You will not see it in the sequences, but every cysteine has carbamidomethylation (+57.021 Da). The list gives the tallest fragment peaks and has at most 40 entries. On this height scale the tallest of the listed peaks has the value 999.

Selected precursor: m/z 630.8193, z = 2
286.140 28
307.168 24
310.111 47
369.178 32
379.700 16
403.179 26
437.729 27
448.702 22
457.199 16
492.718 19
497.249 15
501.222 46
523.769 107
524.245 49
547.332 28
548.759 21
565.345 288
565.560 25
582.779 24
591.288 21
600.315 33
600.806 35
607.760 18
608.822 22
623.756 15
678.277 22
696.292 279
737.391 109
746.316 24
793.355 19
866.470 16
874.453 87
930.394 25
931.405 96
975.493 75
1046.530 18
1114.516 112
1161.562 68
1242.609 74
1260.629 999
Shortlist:
1. VDATHGDPHALK: 0.99
PTMs: none
Intensity explained: 81%
Cleavages seen: 10 of 11
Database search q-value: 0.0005
Species: Staphylococcus aureus
Peptide ends: one end was not made by the enzyme
Order taken from the database: G6-D7
Marked peaks:
b3 286.140
int(HGD) 310.111
b4-H2O 369.178
y8²⁺ 437.729
b10²⁺ 501.222
y10²⁺ 523.769
b5 524.245
b11-H2O²⁺ 548.759
y5 565.345
b7-H2O 678.277
b7 696.292
y7 737.391
b8 793.355
y8 874.453
b9 930.394
y9 975.493
y10 1046.530
b11 1114.516
y11 1161.562
precursor 1260.629

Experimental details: Taxon: Rattus norvegicus. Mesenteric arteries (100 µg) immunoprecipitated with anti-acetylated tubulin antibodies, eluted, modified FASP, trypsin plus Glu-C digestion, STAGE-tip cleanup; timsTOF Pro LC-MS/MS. The peptides result from digestion with trypsin. MS used: timsTOF Pro. Where isotope peaks gave a fragment's charge, it was converted to its singly charged m/z.